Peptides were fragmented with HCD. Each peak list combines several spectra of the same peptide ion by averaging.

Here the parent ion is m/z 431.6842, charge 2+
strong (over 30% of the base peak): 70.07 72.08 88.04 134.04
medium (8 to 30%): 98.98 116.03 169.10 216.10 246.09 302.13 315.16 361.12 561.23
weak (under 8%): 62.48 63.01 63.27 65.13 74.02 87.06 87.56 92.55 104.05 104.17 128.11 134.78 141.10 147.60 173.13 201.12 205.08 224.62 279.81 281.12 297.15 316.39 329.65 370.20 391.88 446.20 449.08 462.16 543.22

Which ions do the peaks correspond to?
imm P = 70.07 | imm V = 72.08 | imm N = 87.06 | imm D = 88.04 | imm M = 104.05 | y1-H2O = 116.03 | y1 = 134.04 | int(PA-CO) = 141.10 | int(PA) = 169.10 | a2 = 173.13 | b2 = 201.12 | y2 = 205.08 | int(TN) = 216.10 | int(NM) = 246.09 | b3-H2O = 297.15 | y3 = 302.13 | b3 = 315.16 | int(NMD) = 361.12 | b4 = 446.20 | int(TNMD) = 462.16 | b5-H2O = 543.22 | b5 = 561.23

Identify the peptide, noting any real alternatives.
VTNMDPAD, near certain, 99%

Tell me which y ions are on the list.
y1, y2 and y3.